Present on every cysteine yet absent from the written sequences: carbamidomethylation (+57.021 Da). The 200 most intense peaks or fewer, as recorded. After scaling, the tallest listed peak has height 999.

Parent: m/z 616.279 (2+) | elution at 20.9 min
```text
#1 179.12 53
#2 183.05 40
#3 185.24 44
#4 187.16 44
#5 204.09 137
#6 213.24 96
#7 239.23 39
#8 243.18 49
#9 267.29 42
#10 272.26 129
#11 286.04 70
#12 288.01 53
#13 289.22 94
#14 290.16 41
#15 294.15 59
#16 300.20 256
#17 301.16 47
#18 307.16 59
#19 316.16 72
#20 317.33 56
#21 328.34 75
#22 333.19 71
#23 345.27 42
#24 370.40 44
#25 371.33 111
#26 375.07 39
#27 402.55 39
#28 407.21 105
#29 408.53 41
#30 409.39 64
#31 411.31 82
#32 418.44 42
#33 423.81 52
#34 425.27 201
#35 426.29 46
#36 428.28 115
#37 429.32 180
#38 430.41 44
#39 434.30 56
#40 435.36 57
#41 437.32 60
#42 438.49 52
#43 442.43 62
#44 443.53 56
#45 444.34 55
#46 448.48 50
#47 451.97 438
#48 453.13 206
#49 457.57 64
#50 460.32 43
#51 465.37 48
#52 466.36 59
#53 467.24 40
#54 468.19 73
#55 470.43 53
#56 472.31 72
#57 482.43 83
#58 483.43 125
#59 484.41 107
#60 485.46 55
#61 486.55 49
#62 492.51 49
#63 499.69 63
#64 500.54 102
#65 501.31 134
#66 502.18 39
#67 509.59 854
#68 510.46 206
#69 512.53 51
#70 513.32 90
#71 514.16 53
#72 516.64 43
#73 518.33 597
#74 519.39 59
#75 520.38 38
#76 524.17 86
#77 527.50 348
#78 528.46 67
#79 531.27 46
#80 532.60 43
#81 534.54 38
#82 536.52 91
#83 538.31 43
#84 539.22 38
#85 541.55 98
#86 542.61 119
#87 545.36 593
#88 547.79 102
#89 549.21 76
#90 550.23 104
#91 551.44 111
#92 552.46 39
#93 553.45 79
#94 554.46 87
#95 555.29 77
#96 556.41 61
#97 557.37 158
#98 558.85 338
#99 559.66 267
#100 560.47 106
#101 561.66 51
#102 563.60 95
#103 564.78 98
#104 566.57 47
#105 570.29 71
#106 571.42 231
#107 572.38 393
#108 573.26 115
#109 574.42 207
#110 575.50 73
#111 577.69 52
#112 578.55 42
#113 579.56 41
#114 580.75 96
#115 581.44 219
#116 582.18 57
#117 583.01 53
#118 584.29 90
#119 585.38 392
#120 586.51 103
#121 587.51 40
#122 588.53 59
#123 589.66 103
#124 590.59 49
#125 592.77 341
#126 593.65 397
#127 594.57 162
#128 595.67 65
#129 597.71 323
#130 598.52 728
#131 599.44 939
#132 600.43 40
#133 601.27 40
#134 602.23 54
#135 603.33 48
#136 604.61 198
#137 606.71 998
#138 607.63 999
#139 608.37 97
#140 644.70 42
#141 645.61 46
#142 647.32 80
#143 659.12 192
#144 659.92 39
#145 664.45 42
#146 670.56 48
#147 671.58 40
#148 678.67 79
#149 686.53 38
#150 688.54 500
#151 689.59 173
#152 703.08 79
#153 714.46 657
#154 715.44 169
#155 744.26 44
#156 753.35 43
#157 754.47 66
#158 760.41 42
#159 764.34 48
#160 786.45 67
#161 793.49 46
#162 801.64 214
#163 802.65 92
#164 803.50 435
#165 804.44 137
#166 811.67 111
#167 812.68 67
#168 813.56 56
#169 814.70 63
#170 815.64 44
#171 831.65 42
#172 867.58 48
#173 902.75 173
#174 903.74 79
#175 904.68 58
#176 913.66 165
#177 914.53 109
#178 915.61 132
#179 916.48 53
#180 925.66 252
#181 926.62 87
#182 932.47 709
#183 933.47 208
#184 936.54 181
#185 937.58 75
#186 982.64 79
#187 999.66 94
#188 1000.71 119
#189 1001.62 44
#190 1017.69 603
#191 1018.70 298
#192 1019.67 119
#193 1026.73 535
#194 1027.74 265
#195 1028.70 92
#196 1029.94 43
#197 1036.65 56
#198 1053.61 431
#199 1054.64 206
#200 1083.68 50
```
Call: LWEREPNQC (99%)
Modified residues: only the fixed ones; Matched intensity: 24%; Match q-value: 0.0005; From protein: Adenosine 5'-phosphosulfate reductase 1 (cysH, P94498); Location: 112-120; Species: Bacillus subtilis; Neutral mass: 1230.543 Da; Residues whose order the peaks leave open: L1-W2, P6-N7
Explained peaks:
ion	m/z
y1	179.12
y2	307.16
y4	518.33
y5	647.32
y6	803.50
y7	932.47
b2	300.20
b3	429.32
b4	585.38
b5	714.46
b8	1053.61
b8 2+	527.50
y2-H2O	289.22
y4-NH3	501.31
y6-NH3	786.45
b3-H2O	411.31
b6-H2O	793.49
a2	272.26
p-H2O 2+	607.63
b3 isotope	430.41
y4-NH3 isotope	502.18
y4 isotope	519.39
b4 isotope	586.51
b5 isotope	715.44
y6 isotope	804.44
y7 isotope	933.47
b8 isotope	1054.64

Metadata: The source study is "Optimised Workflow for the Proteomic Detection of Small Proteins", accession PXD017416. Source organism: Bacillus subtilis subsp. subtilis str. 168. Sample conditions: strain: 168 trp+; material: cells (intracellular proteins); extract: Lys-C digest; method: LTQ Orbitrap Elite, CID. Note that fragmentation was by CID. Fragment m/z values are accurate only to about 0.5.